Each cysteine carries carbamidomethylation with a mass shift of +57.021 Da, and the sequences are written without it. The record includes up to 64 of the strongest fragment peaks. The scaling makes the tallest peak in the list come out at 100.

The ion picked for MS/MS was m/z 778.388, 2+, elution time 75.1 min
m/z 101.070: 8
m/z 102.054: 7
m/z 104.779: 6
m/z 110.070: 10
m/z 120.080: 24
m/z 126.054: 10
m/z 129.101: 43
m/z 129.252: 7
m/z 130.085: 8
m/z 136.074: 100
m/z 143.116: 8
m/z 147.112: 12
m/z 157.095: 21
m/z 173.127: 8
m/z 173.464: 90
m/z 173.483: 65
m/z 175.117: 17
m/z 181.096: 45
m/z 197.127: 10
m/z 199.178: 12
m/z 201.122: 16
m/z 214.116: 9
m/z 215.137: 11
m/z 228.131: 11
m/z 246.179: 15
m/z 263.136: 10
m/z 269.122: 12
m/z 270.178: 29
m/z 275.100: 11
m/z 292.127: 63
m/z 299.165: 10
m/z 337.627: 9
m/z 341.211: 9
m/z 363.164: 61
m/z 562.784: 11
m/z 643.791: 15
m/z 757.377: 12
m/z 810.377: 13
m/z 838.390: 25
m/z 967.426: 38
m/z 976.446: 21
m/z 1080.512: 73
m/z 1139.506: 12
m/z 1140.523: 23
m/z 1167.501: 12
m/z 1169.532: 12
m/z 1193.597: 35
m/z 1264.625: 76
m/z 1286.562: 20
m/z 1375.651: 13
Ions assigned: 175.117 is y(1) +R; 838.390 is y(6); 967.426 is y(7) +E; 1080.512 is y(8) +I; 1193.597 is y(9) +I; 1264.625 is y(10) +A; 292.127 is b(2) +YQ; 363.164 is b(3) +A; 1375.651 is y(11)-NH3; 275.100 is b(2)-NH3; 101.070 is imm. Q; 102.054 is imm. E; 136.074 is imm. Y
Sequences that fit:
1. YQAIIEELEYER (confident)
PTMs: none | Formula: C70H106N16O24 | Calculated monoisotopic mass: 1554.7566 Da | Cleavages seen: 6 of 11 | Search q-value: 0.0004 | Order taken from the database: Y1-Q2, E7-E11

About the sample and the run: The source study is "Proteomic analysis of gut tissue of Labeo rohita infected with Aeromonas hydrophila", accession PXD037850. The origin of the sample is Labeo rohita. Conditions of this sample: material: intestine tissue; treatment: vehicle (PBS injection); time: 48 hours post infection. Digestion of the proteins employed trypsin. Fragmentation was carried out by HCD, with Orbitrap Fusion as the instrument.